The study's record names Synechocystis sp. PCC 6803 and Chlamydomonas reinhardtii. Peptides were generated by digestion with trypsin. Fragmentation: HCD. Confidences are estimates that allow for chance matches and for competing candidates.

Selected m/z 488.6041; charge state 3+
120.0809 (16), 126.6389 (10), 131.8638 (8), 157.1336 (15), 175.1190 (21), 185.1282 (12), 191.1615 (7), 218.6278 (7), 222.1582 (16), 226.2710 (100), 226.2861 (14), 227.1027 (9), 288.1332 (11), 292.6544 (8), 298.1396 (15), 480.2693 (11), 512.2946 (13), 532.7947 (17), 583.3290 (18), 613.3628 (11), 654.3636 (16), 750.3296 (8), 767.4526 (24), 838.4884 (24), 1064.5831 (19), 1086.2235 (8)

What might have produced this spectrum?
1) IANTPEALAAHLSR: 99%

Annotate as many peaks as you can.
767.4526: y(7)+
838.4884: y(8)+
175.1190: y(1)+
1064.5831: y(10)+
583.3290: y(5)+
532.7947: y(10)++
654.3636: y(6)+
298.1396: internal PEA
157.1336: a(2)+
512.2946: y(4)+
185.1282: b(2)+
227.1027: internal PE

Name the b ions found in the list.
b2.

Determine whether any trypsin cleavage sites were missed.
No site was missed.

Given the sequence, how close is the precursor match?
Taking 488.6037 as the calculated m/z, the error equals +0.8 ppm.

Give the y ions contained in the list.
y1, y4, y5, y6, y7, y8 and y10.